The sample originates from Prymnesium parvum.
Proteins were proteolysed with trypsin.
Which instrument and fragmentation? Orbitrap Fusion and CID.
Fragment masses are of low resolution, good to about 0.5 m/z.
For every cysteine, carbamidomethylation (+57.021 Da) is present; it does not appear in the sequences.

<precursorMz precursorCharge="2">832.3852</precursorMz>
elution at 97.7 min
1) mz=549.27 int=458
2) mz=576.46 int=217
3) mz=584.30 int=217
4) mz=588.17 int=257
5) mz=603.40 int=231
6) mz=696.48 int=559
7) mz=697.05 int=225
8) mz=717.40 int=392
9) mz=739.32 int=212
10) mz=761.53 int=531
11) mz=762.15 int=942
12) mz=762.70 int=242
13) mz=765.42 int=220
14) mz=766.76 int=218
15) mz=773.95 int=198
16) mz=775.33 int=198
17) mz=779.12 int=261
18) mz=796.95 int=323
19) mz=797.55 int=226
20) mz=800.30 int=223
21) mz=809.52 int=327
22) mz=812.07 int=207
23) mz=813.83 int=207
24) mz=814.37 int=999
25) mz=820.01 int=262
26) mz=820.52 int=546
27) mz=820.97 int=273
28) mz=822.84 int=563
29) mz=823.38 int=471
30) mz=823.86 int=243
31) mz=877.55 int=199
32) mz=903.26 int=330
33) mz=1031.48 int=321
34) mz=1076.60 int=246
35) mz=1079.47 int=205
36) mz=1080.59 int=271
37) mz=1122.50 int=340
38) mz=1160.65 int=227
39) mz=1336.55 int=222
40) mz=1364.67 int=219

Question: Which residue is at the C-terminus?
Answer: Arginine (R).

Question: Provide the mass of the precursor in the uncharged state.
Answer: Neutral mass = 2 × (m/z − 1.00728) = 1662.756 Da.

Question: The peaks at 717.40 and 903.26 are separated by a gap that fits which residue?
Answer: Delta = 185.86; match: tryptophan (W) (residue mass 186.08).

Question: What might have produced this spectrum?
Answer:
1. GEIGFEQWEEGLNR	99%

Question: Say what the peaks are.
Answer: 588.17 y5 | 717.40 y6 | 739.32 y12^2 | 761.53 b7 | 823.38 precursor-H2O^2 | 903.26 y7 | 1031.48 y8 | 1076.60 b9 | 1160.65 y9 | 1364.67 y11

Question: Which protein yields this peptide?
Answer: Protein kinase domain-containing protein (AB1Y20_021331, A0AB34JIE0), residues 337 to 350.